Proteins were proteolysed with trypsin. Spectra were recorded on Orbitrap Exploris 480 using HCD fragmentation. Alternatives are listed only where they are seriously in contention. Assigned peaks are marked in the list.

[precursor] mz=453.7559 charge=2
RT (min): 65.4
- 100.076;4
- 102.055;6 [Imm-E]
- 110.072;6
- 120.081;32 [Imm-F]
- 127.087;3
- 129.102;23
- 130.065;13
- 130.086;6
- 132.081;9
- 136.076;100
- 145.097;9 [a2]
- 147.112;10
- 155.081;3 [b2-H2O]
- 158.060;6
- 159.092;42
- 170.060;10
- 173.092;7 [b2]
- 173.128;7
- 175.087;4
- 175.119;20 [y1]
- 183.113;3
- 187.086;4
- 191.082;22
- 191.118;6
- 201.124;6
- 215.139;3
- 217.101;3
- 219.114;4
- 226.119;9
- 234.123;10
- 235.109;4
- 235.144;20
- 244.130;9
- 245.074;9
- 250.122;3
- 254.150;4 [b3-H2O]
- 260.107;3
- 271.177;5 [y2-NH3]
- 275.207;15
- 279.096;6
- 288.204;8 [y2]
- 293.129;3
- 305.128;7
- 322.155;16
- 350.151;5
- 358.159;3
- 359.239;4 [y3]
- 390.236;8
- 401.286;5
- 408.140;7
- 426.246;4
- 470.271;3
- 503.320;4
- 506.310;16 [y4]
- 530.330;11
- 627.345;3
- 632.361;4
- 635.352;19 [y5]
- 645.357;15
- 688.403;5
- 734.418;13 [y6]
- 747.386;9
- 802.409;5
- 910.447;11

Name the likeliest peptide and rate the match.
  ATVEFALR - 99%
Probably mixed in: VYWYDEIDKK (3+), giving y1 147.112, y2 275.207, y3 390.236, y4 503.320, y5 632.361, y6 747.386, y7 910.447